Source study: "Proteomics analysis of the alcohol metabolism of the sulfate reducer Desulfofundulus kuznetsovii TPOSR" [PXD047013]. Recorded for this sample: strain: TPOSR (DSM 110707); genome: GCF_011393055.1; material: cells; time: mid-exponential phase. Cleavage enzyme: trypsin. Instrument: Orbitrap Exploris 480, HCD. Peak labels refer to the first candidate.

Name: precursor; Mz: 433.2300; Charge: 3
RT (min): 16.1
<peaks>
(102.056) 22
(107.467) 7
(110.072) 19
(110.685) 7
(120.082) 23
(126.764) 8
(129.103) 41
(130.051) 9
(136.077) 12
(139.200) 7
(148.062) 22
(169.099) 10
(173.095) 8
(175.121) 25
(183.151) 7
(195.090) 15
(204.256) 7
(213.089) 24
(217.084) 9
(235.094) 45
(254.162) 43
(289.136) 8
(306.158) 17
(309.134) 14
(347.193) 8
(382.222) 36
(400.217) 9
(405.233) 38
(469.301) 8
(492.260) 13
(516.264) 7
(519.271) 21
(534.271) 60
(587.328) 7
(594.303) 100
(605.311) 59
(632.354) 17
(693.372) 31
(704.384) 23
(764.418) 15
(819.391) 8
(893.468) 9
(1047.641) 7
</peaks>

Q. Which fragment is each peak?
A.
594.303	b5
534.271	y4
605.311	y5
254.162	b2
405.233	y3
382.222	b3
693.372	b6
175.121	y1
213.089	internal PD
704.384	y6
102.056	immonium E
306.158	y2
764.418	b7
893.468	b8
819.391	y7
347.193	b6²⁺
289.136	y2-NH3
516.264	y4-H2O

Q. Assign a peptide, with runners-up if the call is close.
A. RPQPDVAEVMR - 99%

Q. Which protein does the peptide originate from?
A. Anti-sigma factor antagonist (GFC01_14685, A0A6N7IVA7, Desulfofundulus thermobenzoicus), residues 77 to 87; it is shared, with other genes numbering 1.

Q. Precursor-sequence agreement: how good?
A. Theory gives m/z 433.2276; the error is then +5.6 ppm.

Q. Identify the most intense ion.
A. m/z 594.303 = b5; the first 5 residues (RPQPD), charge 1+.

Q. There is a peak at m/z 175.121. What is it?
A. m/z 175.121 represents y1, namely the last residue (R), charge 1+.